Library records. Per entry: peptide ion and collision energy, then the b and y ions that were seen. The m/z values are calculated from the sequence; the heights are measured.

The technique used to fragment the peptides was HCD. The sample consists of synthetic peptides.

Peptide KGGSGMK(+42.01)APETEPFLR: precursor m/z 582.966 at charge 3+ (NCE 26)
175.12	3	y1
266.67	9	y4 2+
344.68	33	b7 2+
380.19	12	b8 2+
428.72	5	b9 2+
435.27	2	y3
493.24	3	b10 2+
494.76	100	y8 2+
518.24	6	b6
530.28	5	y9 2+
532.32	49	y4
543.77	4	b11 2+
608.29	2	b12 2+
661.37	12	y5
688.34	34	b7
759.38	95	b8
762.41	49	y6
891.46	12	y7
985.48	6	b10
988.51	69	y8
1059.55	6	y9
1086.52	1	b11
1215.57	3	b12

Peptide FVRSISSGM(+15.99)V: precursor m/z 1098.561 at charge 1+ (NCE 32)
247.14	52	b2
403.25	100	b3
490.28	39	b4
496.21	13	y5
603.36	16	b5
690.39	21	b6
777.43	15	b7
834.45	27	b8
981.48	26	b9

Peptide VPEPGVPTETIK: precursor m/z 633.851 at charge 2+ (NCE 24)
147.11	5	y1
197.13	23	b2
260.20	2	y2
326.17	55	b3
344.70	1	y6 2+
361.24	3	y3
471.27	45	y9 2+
480.25	4	b5
535.79	7	y10 2+
579.31	13	b6
584.32	100	y11 2+
688.39	44	y6
787.46	1	y7
844.48	5	y8
906.46	2	b9
941.53	95	y9
1007.50	3	b10
1070.57	19	y10
1120.59	4	b11
1167.63	3	y11

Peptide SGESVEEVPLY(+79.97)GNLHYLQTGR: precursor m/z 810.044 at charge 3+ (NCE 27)
145.06	2	b2
274.10	8	b3
361.14	4	b4
460.20	2	b5
461.25	2	y4
574.33	2	y5
579.80	1	y10 2+
589.25	3	b6
701.32	3	y11 2+
718.29	5	b7
737.39	3	y6
806.39	100	y13 2+
817.36	4	b8
855.92	21	y14 2+
874.45	2	y7
920.44	11	y15 2+
984.96	24	y16 2+
1034.50	5	y17 2+
1078.01	7	y18 2+

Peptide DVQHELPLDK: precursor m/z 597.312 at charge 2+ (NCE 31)
147.11	44	y1
215.10	24	b2
262.14	63	y2
343.16	10	b3
361.68	1	b6 2+
375.22	9	y3
410.20	6	b7 2+
426.23	40	y7 2+
472.28	100	y4
480.22	23	b4
490.26	17	y8 2+
539.80	19	y9 2+
585.36	33	y5
609.26	67	b5
714.40	38	y6
722.35	81	b6
819.40	6	b7
851.46	65	y7
932.48	13	b8
979.52	13	y8
1047.51	17	b9

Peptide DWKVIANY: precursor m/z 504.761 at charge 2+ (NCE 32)
182.08	100	y1
296.12	20	y2
302.11	23	b2
367.16	6	y3
430.21	13	b3
529.28	62	b4
642.36	32	b5
707.41	29	y6
713.40	27	b6

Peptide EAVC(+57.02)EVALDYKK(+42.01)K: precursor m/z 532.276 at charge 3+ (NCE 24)
201.09	5	b2
300.16	1	b3
304.69	6	y4 2+
362.21	2	y5 2+
418.75	3	y6 2+
454.27	16	y7 2+
460.19	1	b4
503.80	17	y8 2+
568.32	36	y9 2+
608.38	2	y4
648.34	100	y10 2+
688.30	1	b6
697.87	27	y11 2+
723.40	3	y5
733.39	4	y12 2+
836.49	3	y6
907.52	4	y7
1006.59	2	y8

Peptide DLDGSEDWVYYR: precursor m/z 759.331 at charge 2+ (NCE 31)
175.12	34	y1
229.12	58	b2
338.18	38	y2
344.15	17	b3
401.17	9	b4
488.20	4	b5
501.25	94	y3
600.31	51	y4
617.24	5	b6
732.27	3	b7
786.39	92	y5
901.42	69	y6
918.35	4	b8
1030.46	57	y7
1117.49	33	y8
1174.52	94	y9
1289.54	100	y10

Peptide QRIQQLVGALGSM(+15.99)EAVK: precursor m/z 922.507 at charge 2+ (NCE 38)
147.11	77	y1
246.18	46	y2
285.17	16	b2
317.22	35	y3
398.25	10	b3
446.26	22	y4
462.27	41	b8 2+
497.79	40	b9 2+
526.31	27	b4
554.34	18	b10 2+
582.85	18	b11 2+
593.30	4	y5
626.36	17	b12 2+
654.37	28	b5
737.35	11	y7
767.45	43	b6
850.43	5	y8
866.52	96	b7
923.54	39	b8
978.49	6	y10
994.58	100	b9
1107.66	67	b10
1164.68	39	b11
1251.72	25	b12